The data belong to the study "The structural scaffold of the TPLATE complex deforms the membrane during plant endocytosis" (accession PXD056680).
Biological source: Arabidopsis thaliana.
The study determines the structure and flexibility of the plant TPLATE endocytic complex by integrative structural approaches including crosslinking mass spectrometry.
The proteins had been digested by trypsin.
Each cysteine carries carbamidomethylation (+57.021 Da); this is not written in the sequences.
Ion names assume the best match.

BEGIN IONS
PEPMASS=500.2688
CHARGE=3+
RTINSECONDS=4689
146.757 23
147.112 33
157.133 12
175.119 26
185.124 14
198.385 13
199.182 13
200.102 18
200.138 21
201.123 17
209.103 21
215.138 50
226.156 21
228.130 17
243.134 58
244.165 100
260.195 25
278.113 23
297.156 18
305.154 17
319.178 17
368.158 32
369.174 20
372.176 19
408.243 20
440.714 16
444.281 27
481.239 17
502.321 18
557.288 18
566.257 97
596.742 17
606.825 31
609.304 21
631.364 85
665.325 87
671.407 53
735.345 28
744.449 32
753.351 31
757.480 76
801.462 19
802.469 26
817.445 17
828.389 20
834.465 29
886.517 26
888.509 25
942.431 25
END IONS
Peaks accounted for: 147.112 [y1 +K], 244.165 [y2 +P], 444.281 [y4 +SL], 671.407 [y6 +NI], 834.465 [y7 +Y], 209.103 [b2 +HA], 566.257 [b5 +IED], 665.325 [b6 +V], 828.389 [b7 +Y], 942.431 [b8 +N], 226.156 [y2-H2O], 817.445 [y7-NH3]
Match: HAIEDVYNISLPK (firm, 99%)
Modified residues: none; Chemical formula: C68H107N17O21; Calculated mass: 1497.7827 Da; Intensity explained: 36%; Cleavages seen: 8 of 12